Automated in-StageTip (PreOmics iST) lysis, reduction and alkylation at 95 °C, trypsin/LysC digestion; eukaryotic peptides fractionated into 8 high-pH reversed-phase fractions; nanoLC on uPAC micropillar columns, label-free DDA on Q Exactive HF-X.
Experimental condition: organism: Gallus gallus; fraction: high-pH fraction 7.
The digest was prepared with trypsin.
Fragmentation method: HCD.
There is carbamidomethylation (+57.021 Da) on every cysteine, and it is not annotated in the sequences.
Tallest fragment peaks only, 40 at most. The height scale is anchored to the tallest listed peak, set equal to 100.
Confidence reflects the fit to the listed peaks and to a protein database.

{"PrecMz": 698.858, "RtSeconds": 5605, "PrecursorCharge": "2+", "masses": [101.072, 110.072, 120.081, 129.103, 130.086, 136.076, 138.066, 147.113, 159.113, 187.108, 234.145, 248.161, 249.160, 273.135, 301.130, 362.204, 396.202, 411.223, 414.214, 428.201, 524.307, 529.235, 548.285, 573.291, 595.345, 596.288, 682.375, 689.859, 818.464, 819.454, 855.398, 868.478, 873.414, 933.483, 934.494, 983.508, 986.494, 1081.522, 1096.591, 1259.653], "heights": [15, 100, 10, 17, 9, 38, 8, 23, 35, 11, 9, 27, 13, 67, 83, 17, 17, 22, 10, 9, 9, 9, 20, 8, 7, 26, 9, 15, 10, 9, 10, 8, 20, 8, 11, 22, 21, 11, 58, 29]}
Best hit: HYIDSVSALYTK, 99%
Modified residues: none
Chemical formula: C64H97N15O20
Calculated monoisotopic mass: 1395.7034 Da
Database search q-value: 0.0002
Organism: Gallus gallus
Precursor neutral mass: 1395.701 Da
Annotation:
110.07  imm. H
301.13  b2
273.14  a2
1096.59  y10
136.08  imm. Y
159.11  SV-CO internal
1259.65  y11
248.16  y2
147.11  y1
411.22  y3
983.51  y9
986.49  b9
873.41  b8
396.20  b3-H2O
129.10  y1-H2O
689.86  precursor-H2O²⁺
187.11  SV internal
855.40  b8-H2O
414.21  b3
428.20  b8-H2O²⁺
682.38  y6
130.09  y1-NH3
524.31  y4
529.24  b4
868.48  y8
595.35  y5